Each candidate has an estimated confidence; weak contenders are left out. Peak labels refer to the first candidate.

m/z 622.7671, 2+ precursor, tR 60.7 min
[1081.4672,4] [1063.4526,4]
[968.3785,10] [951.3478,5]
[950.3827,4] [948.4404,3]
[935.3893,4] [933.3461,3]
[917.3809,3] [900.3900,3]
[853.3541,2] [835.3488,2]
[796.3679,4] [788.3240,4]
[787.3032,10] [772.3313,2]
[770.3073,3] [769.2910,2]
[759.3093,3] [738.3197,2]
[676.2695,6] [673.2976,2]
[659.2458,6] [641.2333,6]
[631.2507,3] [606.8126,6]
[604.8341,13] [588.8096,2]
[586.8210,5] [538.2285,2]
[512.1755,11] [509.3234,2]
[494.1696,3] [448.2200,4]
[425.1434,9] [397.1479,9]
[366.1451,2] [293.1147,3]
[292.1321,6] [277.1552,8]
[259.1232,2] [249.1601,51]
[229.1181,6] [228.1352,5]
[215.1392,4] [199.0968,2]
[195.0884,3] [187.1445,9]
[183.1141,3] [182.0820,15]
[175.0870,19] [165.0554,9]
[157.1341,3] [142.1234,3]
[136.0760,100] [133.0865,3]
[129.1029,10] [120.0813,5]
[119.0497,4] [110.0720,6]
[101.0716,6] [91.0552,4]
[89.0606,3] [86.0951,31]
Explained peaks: 182.08 y1 +Y | 738.32 y6 | 853.35 y7 +D | 968.38 y8 +D | 1081.47 y9 +L | 277.16 b2 +YL | 788.32 b7 | 935.39 b8 +F | 1063.45 b9 +Q | 292.13 y2-H2O | 293.11 y2-NH3 | 835.35 y7-H2O | 950.38 y8-H2O | 951.35 y8-NH3 | 770.31 b7-H2O | 917.38 b8-H2O | 249.16 a2 | 195.09 internal-GH | 229.12 internal-LD | 397.15 internal-DGHS | 425.14 internal-DDGH | 86.10 imm L/I | 101.07 imm Q | 110.07 imm H | 120.08 imm F | 136.08 imm Y
Rank 1: YLDDGHSFQY
P(correct): 0.99
Not ruled out: nothing close
Formula: C57H73N13O19
Monoisotopic mass: 1243.5146 Da
Matched intensity: 62%
Organism: Homo sapiens
Order not shown by the fragments: G5-S7

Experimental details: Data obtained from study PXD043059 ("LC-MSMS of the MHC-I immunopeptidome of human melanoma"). This one is from Homo sapiens. Sample details: extract: MHC class I immunoprecipitated peptides. These are peptides measured without any protease digest. Instrument | orbitrap.